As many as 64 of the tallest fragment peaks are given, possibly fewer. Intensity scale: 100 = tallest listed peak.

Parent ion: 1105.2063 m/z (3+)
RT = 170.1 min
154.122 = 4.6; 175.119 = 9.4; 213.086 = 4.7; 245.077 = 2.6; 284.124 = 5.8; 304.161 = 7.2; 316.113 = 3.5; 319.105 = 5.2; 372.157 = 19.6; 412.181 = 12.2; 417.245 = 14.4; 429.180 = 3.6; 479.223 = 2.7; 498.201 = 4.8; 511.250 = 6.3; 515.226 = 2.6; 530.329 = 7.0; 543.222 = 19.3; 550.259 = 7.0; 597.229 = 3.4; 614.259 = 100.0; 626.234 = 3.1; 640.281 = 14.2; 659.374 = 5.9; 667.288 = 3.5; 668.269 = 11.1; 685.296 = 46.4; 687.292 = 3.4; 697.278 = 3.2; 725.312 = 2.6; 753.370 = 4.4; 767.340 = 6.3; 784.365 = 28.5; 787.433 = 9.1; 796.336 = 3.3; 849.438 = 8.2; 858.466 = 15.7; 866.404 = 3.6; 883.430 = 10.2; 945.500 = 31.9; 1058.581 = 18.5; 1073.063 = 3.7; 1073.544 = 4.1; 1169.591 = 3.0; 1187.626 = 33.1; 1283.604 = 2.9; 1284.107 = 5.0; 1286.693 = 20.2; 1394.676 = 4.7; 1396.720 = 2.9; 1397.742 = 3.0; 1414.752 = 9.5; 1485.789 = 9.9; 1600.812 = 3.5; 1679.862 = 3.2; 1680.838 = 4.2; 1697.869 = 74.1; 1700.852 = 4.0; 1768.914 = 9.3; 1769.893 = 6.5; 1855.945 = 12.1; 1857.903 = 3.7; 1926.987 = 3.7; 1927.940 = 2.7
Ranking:
* QLMGNAAVVADESTASAPDAQVELSAQEILER (98%)
Modifications: none; Matched intensity: 49%; Source protein: Protein phosphatase (CHLRE_06g256300v5, A8HY41)
Assignments:
1697.869: y15
1187.626: y10
945.500: y8
1286.693: y11
1058.581: y9
858.466: y7
417.245: y3
412.181: internal PDAQ
1855.945: y17
1485.789: y13
1414.752: y12
175.119: y1
1768.914: y16
787.433: y6
849.438: y15^2
304.161: y2
530.329: y4
511.250: internal PDAQV
659.374: y5
284.124: internal APD
213.086: internal PD
1680.838: y15-17
1926.987: y18
1600.812: y14
316.113: internal ADE
1679.862: y15-18
245.077: internal DE

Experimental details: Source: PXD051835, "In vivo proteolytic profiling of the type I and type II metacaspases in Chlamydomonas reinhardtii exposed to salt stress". The origin of the sample is Chlamydomonas reinhardtii. Sample details: material: cells; extract: N-terminal peptides enriched by strong cation exchange; mix: wild type (light label) and metacaspase mutant (heavy label). Peptides were produced with trypsin as the protease. Tandem mass spectra were obtained on Q Exactive HF by means of HCD fragmentation.